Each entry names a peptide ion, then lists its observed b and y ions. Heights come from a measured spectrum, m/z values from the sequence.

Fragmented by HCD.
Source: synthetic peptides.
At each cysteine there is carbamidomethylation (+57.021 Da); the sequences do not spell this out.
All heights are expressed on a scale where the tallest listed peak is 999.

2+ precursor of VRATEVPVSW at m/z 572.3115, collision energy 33
1. mz 205.097 intens 649 (y1)
2. mz 256.177 intens 15 (b2)
3. mz 279.156 intens 7 (b5^2)
4. mz 292.129 intens 999 (y2)
5. mz 327.214 intens 5 (b3)
6. mz 328.690 intens 31 (b6^2)
7. mz 377.216 intens 98 (b7^2)
8. mz 391.198 intens 10 (y3)
9. mz 426.751 intens 4 (b8^2)
10. mz 428.262 intens 11 (b4)
11. mz 488.250 intens 139 (y4)
12. mz 557.304 intens 346 (b5)
13. mz 587.319 intens 6 (y5)
14. mz 656.373 intens 673 (b6)
15. mz 753.425 intens 30 (b7)
16. mz 852.494 intens 427 (b8)
17. mz 939.526 intens 187 (b9)

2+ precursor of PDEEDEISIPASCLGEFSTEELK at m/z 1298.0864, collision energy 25
1. mz 147.113 intens 10 (y1)
2. mz 260.197 intens 14 (y2)
3. mz 342.130 intens 32 (b3)
4. mz 389.239 intens 14 (y3)
5. mz 471.172 intens 90 (b4)
6. mz 586.199 intens 115 (b5)
7. mz 619.330 intens 16 (y5)
8. mz 706.362 intens 67 (y6)
9. mz 715.242 intens 166 (b6)
10. mz 828.326 intens 306 (b7)
11. mz 853.430 intens 40 (y7)
12. mz 915.358 intens 177 (b8)
13. mz 982.473 intens 56 (y8)
14. mz 1028.442 intens 269 (b9)
15. mz 1039.494 intens 75 (y9)
16. mz 1152.578 intens 29 (y10)
17. mz 1196.532 intens 16 (b11)
18. mz 1283.564 intens 11 (b12)
19. mz 1312.609 intens 34 (y11)
20. mz 1399.641 intens 55 (y12)
21. mz 1470.678 intens 11 (y13)
22. mz 1567.731 intens 999 (y14)
23. mz 1680.815 intens 46 (y15)
24. mz 1767.847 intens 112 (y16)

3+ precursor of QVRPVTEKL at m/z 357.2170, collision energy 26
1. mz 132.102 intens 958 (y1)
2. mz 228.134 intens 149 (b2)
3. mz 260.197 intens 999 (y2)
4. mz 389.239 intens 153 (y3)
5. mz 421.758 intens 241 (y7^2)
6. mz 469.775 intens 698 (b8^2)
7. mz 471.293 intens 197 (y8^2)
8. mz 490.287 intens 505 (y4)
9. mz 810.447 intens 172 (b7)

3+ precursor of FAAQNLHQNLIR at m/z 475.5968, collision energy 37
1. mz 175.119 intens 455 (y1)
2. mz 219.113 intens 352 (b2)
3. mz 288.203 intens 140 (y2)
4. mz 290.150 intens 17 (b3)
5. mz 322.198 intens 13 (y5^2)
6. mz 390.727 intens 354 (y6^2)
7. mz 401.287 intens 146 (y3)
8. mz 447.269 intens 66 (y7^2)
9. mz 504.291 intens 75 (y8^2)
10. mz 515.330 intens 351 (y4)
11. mz 568.320 intens 30 (y9^2)
12. mz 603.839 intens 112 (y10^2)
13. mz 639.357 intens 65 (y11^2)
14. mz 643.389 intens 783 (y5)
15. mz 780.448 intens 999 (y6)
16. mz 893.532 intens 265 (y7)
17. mz 1007.574 intens 402 (y8)
18. mz 1135.633 intens 31 (y9)

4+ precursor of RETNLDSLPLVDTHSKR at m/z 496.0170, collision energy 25
1. mz 152.111 intens 1 (y2^2)
2. mz 175.119 intens 12 (y1)
3. mz 251.124 intens 5 (b4^2)
4. mz 264.156 intens 1 (y4^2)
5. mz 286.151 intens 8 (b2)
6. mz 303.214 intens 2 (y2)
7. mz 307.666 intens 20 (b5^2)
8. mz 314.680 intens 27 (y5^2)
9. mz 351.533 intens 253 (y9^3)
10. mz 365.180 intens 25 (b6^2)
11. mz 372.193 intens 5 (y6^2)
12. mz 387.199 intens 11 (b3)
13. mz 389.228 intens 13 (y10^3)
14. mz 390.246 intens 8 (y3)
15. mz 408.696 intens 45 (b7^2)
16. mz 418.238 intens 1 (y11^3)
17. mz 421.728 intens 48 (y7^2)
18. mz 465.238 intens 6 (b8^2)
19. mz 478.270 intens 46 (y8^2)
20. mz 494.275 intens 5 (y13^3)
21. mz 501.242 intens 144 (b4)
22. mz 513.764 intens 1 (b9^2)
23. mz 526.796 intens 999 (y9^2)
24. mz 527.305 intens 486 (y4)
25. mz 583.338 intens 27 (y10^2)
26. mz 614.326 intens 41 (b5)
27. mz 626.854 intens 95 (y11^2)
28. mz 628.353 intens 16 (y5)
29. mz 677.354 intens 1 (b12^2)
30. mz 684.367 intens 64 (y12^2)
31. mz 729.353 intens 32 (b6)
32. mz 740.910 intens 3 (y13^2)
33. mz 743.379 intens 20 (y6)
34. mz 816.385 intens 96 (b7)
35. mz 842.448 intens 23 (y7)
36. mz 929.469 intens 33 (b8)
37. mz 955.532 intens 5 (y8)
38. mz 1052.585 intens 6 (y9)

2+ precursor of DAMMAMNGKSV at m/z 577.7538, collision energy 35
1. mz 118.086 intens 488 (y1)
2. mz 187.071 intens 763 (b2)
3. mz 205.118 intens 441 (y2)
4. mz 318.112 intens 999 (b3)
5. mz 333.213 intens 204 (y3)
6. mz 390.235 intens 299 (y4)
7. mz 419.202 intens 54 (y8^2)
8. mz 449.152 intens 146 (b4)
9. mz 504.278 intens 369 (y5)
10. mz 520.189 intens 112 (b5)
11. mz 635.318 intens 347 (y6)
12. mz 706.355 intens 663 (y7)
13. mz 837.396 intens 390 (y8)
14. mz 968.436 intens 80 (y9)

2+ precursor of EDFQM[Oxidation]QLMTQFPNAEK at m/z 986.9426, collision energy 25
1. mz 147.113 intens 64 (y1)
2. mz 245.077 intens 19 (b2)
3. mz 276.155 intens 70 (y2)
4. mz 347.193 intens 61 (y3)
5. mz 392.145 intens 15 (b3)
6. mz 461.235 intens 42 (y4)
7. mz 520.204 intens 109 (b4)
8. mz 558.288 intens 999 (y5)
9. mz 667.239 intens 126 (b5)
10. mz 705.357 intens 545 (y6)
11. mz 727.344 intens 57 (y12^2)
12. mz 791.374 intens 145 (y13^2)
13. mz 795.298 intens 133 (b6)
14. mz 833.415 intens 189 (y7)
15. mz 864.908 intens 137 (y14^2)
16. mz 908.382 intens 213 (b7)
17. mz 934.463 intens 591 (y8)
18. mz 1039.422 intens 178 (b8)
19. mz 1065.503 intens 556 (y9)
20. mz 1140.470 intens 61 (b9)
21. mz 1178.587 intens 288 (y10)
22. mz 1268.529 intens 78 (b10)
23. mz 1306.646 intens 190 (y11)
24. mz 1415.597 intens 125 (b11)
25. mz 1453.681 intens 107 (y12)

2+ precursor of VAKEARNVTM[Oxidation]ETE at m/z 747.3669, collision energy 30
1. mz 148.060 intens 213 (y1)
2. mz 171.113 intens 159 (b2)
3. mz 249.108 intens 414 (y2)
4. mz 299.208 intens 109 (b3)
5. mz 428.250 intens 235 (b4)
6. mz 485.277 intens 114 (b9^2)
7. mz 499.287 intens 64 (b5)
8. mz 525.186 intens 159 (y4)
9. mz 558.795 intens 359 (b10^2)
10. mz 623.316 intens 999 (b11^2)
11. mz 626.234 intens 167 (y5)
12. mz 655.389 intens 122 (b6)
13. mz 662.314 intens 604 (y11^2)
14. mz 673.840 intens 870 (b12^2)
15. mz 697.833 intens 308 (y12^2)
16. mz 769.432 intens 111 (b7)
17. mz 839.345 intens 21 (y7)
18. mz 868.500 intens 524 (b8)
19. mz 969.548 intens 313 (b9)
20. mz 995.446 intens 85 (y8)
21. mz 1066.483 intens 245 (y9)
22. mz 1116.583 intens 237 (b10)
23. mz 1195.526 intens 308 (y10)
24. mz 1245.626 intens 186 (b11)
25. mz 1323.621 intens 100 (y11)
26. mz 1346.673 intens 24 (b12)
27. mz 1394.658 intens 19 (y12)